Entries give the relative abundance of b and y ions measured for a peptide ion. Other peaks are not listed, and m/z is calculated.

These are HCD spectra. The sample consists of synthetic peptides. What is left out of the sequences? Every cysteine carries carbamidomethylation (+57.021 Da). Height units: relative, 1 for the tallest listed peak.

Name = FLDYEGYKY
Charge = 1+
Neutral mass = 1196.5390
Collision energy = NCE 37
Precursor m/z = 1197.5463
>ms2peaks
376.187 1.00 [b3]
261.160 0.50 [b2]
310.176 0.48 [y2]
530.261 0.07 [y4]
659.304 0.05 [y5]
473.239 0.03 [y3]
822.367 0.03 [y6]
539.250 0.02 [b4]
668.293 0.02 [b5]

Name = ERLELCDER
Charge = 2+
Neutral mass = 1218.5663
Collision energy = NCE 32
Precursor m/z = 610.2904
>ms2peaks
304.162 1.00 [y2]
916.419 0.54 [b7]
545.769 0.18 [y8++]
175.119 0.15 [y1]
934.430 0.08 [y7]
692.303 0.08 [y5]
286.151 0.07 [b2]
528.278 0.06 [b4]
821.346 0.05 [y6]
579.219 0.05 [y4]
1045.462 0.05 [b8]
641.362 0.03 [b5]
801.392 0.02 [b6]
419.188 0.02 [y3]
399.235 0.01 [b3]
458.713 0.01 [b7++]
321.184 0.01 [b5++]
290.113 0.01 [y4++]

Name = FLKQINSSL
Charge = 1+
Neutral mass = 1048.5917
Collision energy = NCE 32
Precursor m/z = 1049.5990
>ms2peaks
517.313 1.00 [b4]
630.397 0.55 [b5]
789.446 0.32 [y7]
389.255 0.18 [b3]
744.440 0.15 [b6]
918.504 0.12 [b8]
661.352 0.10 [y6]
261.160 0.08 [b2]
420.209 0.07 [y4]

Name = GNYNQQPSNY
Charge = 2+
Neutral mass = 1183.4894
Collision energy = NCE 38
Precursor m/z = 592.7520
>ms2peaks
480.209 1.00 [y4]
182.081 0.97 [y1]
172.072 0.62 [b2]
296.124 0.60 [y2]
577.237 0.45 [b5]
850.369 0.32 [y7]
383.156 0.31 [y3]
335.135 0.26 [b3]
449.178 0.23 [b4]
705.295 0.22 [b6]